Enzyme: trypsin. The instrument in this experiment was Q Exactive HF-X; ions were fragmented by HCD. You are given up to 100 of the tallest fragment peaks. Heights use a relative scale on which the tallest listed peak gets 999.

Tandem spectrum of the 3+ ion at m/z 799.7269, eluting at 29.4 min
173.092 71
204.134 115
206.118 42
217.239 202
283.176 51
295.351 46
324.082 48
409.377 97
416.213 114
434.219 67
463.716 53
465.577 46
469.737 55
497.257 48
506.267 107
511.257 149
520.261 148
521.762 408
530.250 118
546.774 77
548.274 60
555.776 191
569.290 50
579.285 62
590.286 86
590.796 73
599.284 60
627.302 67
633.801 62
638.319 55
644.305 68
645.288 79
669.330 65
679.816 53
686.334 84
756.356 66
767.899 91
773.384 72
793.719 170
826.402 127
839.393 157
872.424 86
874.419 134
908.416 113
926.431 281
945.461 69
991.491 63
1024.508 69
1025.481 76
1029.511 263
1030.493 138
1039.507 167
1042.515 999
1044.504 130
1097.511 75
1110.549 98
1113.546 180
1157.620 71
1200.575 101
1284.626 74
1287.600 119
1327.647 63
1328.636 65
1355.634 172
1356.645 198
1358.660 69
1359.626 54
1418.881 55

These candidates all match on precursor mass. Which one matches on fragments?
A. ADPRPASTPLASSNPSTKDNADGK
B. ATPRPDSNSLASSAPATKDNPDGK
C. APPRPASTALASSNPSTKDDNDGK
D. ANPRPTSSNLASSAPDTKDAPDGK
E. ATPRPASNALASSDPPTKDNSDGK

Candidate B, ATPRPDSNSLASSAPATKDNPDGK.

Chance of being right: 0.99
Assigned peaks:
- 173.092: b2
- 204.134: y2
- 416.213: y4
- 463.716: b9 2+
- 506.267: b5-NH3
- 511.257: b10-H2O 2+
- 520.261: b10 2+
- 521.762: y10 2+
- 530.250: y5
- 546.774: b11-H2O 2+
- 548.274: y11-H2O 2+
- 555.776: b11 2+
- 590.286: b12-H2O 2+
- 633.801: b13-H2O 2+
- 638.319: b6
- 644.305: y13 2+
- 645.288: y6
- 669.330: b14-H2O 2+
- 756.356: y7-NH3
- 773.384: y7
- 793.719: parent-H2O 3+
- 839.393: b8
- 874.419: y8
- 908.416: b9-H2O
- 926.431: b9
- 945.461: y9
- 991.491: b20 2+
- 1024.508: y10-H2O
- 1025.481: y10-NH3
- 1039.507: b10
- 1042.515: y10
- 1097.511: b22 2+
- 1110.549: b11
- 1113.546: y11
- 1200.575: y12
- 1284.626: b13
- 1287.600: y13
- 1327.647: a14
- 1355.634: b14
- 1356.645: b14 M+1
- 1358.660: y14